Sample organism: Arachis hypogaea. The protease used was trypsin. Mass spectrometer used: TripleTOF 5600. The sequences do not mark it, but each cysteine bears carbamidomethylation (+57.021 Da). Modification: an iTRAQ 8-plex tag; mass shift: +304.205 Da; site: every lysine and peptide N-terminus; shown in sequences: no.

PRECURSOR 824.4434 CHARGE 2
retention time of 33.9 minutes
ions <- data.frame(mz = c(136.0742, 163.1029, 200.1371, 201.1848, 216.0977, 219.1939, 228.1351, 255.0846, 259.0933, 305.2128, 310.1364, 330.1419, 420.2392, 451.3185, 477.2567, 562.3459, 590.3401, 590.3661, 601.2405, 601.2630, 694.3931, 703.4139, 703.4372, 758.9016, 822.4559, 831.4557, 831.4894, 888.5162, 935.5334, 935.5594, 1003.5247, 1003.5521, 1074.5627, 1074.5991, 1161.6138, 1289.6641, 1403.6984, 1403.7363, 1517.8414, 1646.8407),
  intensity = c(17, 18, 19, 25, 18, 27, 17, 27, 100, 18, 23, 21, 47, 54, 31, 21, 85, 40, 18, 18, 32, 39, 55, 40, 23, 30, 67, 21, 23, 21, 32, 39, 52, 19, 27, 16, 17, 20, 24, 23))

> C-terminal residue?
Leucine or isoleucine, i.e. L/I.

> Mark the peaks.
305.21 whole tag | 330.14 int(SQN) | 420.24 b1 | 477.26 b2 | 562.35 a3 | 590.34 b3 | 703.44 b4 | 831.49 b5 | 888.52 b6 | 1003.52 b7 | 1074.56 b8 | 1161.61 b9 | 1289.66 b10 | 1403.70 b11

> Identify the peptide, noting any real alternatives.
1. DGLLQGN(deam)ASQNLI [99%]

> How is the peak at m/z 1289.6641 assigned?
The identity of the m/z 1289.6641 peak is b10: the first 10 residues (DGLLQGNASQ), charge 1+.

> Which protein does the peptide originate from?
Band 7 domain-containing protein (Ahy_A04g018761, A0A445DEH2), residues 280 to 292 (shared; other genes: 2).

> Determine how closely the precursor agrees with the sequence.
The error is -3.6 ppm relative to the theoretical m/z of 824.4464.